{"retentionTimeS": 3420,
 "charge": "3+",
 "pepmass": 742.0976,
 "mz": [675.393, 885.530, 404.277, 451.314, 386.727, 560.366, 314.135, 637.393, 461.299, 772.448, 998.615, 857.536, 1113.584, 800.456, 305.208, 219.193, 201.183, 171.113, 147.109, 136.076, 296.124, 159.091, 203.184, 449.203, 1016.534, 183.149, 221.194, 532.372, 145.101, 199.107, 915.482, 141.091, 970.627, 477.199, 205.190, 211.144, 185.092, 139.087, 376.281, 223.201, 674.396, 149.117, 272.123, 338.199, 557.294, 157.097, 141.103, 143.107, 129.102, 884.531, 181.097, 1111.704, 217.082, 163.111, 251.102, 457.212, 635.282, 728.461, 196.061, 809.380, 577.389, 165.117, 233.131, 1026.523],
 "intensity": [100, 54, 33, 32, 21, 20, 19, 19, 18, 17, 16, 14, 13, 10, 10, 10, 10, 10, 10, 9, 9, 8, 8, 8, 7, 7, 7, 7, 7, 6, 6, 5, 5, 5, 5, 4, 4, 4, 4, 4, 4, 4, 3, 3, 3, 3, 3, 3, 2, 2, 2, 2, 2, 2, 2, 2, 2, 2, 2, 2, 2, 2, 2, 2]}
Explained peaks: {"129.102": "internal GV-CO", "136.076": "imm Y", "157.097": "internal GV", "159.091": "imm W", "171.113": "internal PT-CO", "181.097": "internal PT-H2O", "183.149": "internal PL-CO", "199.107": "internal PT", "211.144": "internal PL", "217.082": "internal TD", "272.123": "internal GVD", "296.124": "internal PTD-H2O", "305.208": "tag ion", "314.135": "internal PTD", "376.281": "a1", "404.277": "b1", "451.314": "y1", "461.299": "b2", "532.372": "a3", "557.294": "y6 2+", "560.366": "b3", "637.393": "y2", "675.393": "b4", "772.448": "b5", "800.456": "y3", "857.536": "a6", "885.530": "b6", "915.482": "y4", "998.615": "b7", "1016.534": "y5", "1111.704": "b8", "1113.584": "y6"}
First choice: [iTRAQ8plex]-VGVDPLIIPTDYWK[iTRAQ8plex]
Conf.: secure
Alternatives: none found
Monoisotopic mass: 2223.2765 Da | Cleavages seen: 13 of 13 | Neutral mass: 2223.271 Da

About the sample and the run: Organism: Capra hircus. Conditions of this sample: strain: Anhui white goat; material: ovary; itraq mix: prepubertal and pubertal ovaries. Cleavage enzyme: trypsin. Instrument of acquisition: Q Exactive HF.